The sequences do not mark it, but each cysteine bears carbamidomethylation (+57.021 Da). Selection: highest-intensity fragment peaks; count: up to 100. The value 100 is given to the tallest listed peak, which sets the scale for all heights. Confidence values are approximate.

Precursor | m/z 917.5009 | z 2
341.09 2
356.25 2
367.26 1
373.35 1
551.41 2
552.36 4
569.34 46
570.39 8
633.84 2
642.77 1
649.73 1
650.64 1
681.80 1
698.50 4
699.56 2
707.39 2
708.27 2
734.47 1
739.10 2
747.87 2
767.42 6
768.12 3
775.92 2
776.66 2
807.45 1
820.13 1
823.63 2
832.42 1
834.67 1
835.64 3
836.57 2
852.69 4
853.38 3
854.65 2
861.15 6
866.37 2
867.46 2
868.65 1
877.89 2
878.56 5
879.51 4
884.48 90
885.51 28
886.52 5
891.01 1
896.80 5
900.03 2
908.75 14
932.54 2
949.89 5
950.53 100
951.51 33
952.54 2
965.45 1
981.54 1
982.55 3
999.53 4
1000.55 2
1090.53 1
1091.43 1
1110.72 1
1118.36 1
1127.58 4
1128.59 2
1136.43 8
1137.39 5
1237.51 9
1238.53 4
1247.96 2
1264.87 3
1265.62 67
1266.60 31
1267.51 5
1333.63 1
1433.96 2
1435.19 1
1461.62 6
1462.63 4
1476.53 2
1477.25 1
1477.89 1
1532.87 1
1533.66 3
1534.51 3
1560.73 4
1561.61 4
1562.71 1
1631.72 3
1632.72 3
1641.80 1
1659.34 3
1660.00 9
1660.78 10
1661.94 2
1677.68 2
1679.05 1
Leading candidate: (ac)-AGIGPIRQDWEPVVVR
Assignment confidence: confident, 99%
Runners-up: none found
PTMs: acetylation on the N-terminus; Molecular formula: C83H132N24O23; Calculated mass: 1832.9897 Da; Matched intensity: 74%; Bonds covered: 9 of 15; Observed mass: 1832.987 Da
Assigned peaks:
950.53 b9
884.48 y7
1265.62 b11
569.34 y5
951.51 b9 isotope
1266.60 b11 isotope
885.51 y7 isotope
908.75 parent-H2O^2
1660.00 b15
1136.43 b10
570.39 y5 isotope
861.15 y15^2
1461.62 b13
1137.39 b10 isotope
1561.61 b14 isotope
999.53 y8
1560.73 b14
1127.58 y9
698.50 y6
1462.63 b13 isotope
552.36 y5-NH3
982.55 y8-NH3
1128.59 y9 isotope
699.56 y6 isotope
1000.55 y8 isotope

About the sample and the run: Derived from Oryza sativa. Protein cleavage by trypsin. Which instrument? LTQ Orbitrap. MS2 resolution: low (0.5 m/z tolerance).